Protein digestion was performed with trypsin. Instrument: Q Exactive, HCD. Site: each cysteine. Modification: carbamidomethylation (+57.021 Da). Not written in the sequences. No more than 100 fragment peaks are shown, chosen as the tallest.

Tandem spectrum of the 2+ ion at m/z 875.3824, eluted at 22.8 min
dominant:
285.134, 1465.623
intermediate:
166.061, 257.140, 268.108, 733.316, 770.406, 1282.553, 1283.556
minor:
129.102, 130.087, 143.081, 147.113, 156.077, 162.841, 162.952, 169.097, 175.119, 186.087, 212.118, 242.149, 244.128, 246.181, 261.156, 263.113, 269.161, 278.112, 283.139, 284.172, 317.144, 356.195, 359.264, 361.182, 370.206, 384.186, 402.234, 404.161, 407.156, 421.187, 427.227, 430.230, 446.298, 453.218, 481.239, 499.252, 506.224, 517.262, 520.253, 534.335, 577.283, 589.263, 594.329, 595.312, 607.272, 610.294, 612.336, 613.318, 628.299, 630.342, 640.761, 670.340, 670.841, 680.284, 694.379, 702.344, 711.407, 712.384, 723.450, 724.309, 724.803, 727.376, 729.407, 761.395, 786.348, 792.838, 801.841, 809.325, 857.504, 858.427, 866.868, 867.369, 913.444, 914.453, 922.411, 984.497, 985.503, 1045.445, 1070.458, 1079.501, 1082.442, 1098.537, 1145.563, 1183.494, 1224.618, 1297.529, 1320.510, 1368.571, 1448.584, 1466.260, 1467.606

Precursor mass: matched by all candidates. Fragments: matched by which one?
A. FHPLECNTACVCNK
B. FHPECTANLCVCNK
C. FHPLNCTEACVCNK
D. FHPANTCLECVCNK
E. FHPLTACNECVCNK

D, peptide FHPANTCLECVCNK.

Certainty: 0.99
Peak assignments: 129.102 -> y1-18; 130.087 -> y1-17; 147.113 -> y1; 169.097 -> internal-PA; 186.087 -> internal-AN; 244.128 -> y2-17; 257.140 -> a2; 261.156 -> y2; 283.139 -> internal-PAN; 285.134 -> b2; 384.186 -> internal-PANT; 404.161 -> y3-17; 421.187 -> y3; 453.218 -> b4; 520.253 -> y4; 640.761 -> y10-17^2+; 680.284 -> y5; 724.309 -> y12-18^2+; 724.803 -> y12-17^2+; 733.316 -> y12^2+; 792.838 -> y13-18^2+; 801.841 -> y13^2+; 809.325 -> y6; 866.868 -> parent-17^2+; 867.369 -> parent-17^2+ iso1; 922.411 -> y7; 1070.458 -> b9; 1082.442 -> y8; 1183.494 -> y9; 1297.529 -> y10; 1368.571 -> y11; 1448.584 -> y12-17; 1465.623 -> y12